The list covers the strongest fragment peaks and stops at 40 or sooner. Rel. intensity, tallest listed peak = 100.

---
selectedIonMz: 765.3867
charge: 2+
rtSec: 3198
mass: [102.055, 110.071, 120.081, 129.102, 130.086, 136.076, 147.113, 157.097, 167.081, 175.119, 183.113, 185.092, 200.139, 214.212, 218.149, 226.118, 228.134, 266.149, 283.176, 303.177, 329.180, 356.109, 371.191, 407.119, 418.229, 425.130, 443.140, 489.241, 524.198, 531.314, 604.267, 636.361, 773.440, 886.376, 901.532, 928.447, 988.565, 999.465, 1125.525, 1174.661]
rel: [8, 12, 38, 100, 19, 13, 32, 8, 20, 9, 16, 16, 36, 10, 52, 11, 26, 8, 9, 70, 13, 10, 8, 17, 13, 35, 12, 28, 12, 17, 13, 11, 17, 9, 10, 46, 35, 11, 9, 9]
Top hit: (fo)-DDPSVSKEILAEAK (90%)
Theoretical neutral mass: 1528.7621 Da
Explained intensity: 55%
From protein: Immunoglobulin G-binding protein A (spa, P38507)
Residues: 305-318
Protein's organism: Staphylococcus aureus
Measured neutral mass: 1528.759 Da
Residues whose order the peaks leave open: D1-D2, A11-E12
Fragment annotation: {"147.113": "y(1) +K", "218.149": "y(2) +A", "418.229": "y(4) +AE", "531.314": "y(5) +L", "773.440": "y(7) +EI", "901.532": "y(8) +K", "988.565": "y(9) +S", "1174.661": "y(11) +SV", "636.361": "y(12)++ +P", "356.109": "b(3) +(fo)-DDP", "443.140": "b(4) +S", "886.376": "b(8)", "999.465": "b(9) +I", "129.102": "y(1)-H2O", "130.086": "y(1)-NH3", "200.139": "y(2)-H2O", "329.180": "y(3)-H2O", "425.130": "b(4)-H2O", "524.198": "b(5)-H2O", "371.191": "int(PSVS)", "102.055": "E immonium"}

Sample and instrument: In terms of species, the sample is from Mus musculus. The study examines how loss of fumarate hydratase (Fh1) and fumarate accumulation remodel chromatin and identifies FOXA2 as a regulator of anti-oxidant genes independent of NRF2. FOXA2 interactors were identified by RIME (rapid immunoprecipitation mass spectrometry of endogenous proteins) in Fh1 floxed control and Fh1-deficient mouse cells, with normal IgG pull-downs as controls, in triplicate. Conditions of this sample: strain: Fh1-/- clone 1 cell line; material: cells; genotype: Fh1 knockout; treatment: normal IgG pull-down; time: 48 hours culture; extract: RIME immunoprecipitation, on-bead tryptic digest. Protease used: trypsin. Instrument = Q Exactive HF; fragmentation = HCD.